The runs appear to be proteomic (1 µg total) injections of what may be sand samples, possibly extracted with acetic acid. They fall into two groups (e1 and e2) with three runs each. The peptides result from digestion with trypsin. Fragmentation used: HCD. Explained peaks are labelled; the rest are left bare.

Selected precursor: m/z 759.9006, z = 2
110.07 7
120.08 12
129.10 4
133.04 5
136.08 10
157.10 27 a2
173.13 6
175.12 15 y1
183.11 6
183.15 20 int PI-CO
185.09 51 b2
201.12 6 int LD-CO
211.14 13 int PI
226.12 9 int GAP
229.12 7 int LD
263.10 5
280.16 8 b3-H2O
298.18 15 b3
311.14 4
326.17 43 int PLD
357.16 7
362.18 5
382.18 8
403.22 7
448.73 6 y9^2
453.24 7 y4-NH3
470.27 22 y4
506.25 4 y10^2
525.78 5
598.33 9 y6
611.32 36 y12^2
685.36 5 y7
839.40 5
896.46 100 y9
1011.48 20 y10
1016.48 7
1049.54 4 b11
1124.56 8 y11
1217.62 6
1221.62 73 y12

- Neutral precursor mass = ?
  (m/z − 1.00728) × 2 = 1517.787 Da.

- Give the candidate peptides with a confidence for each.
  SPIPLDPNSGAPPTR
Probability correct: 99%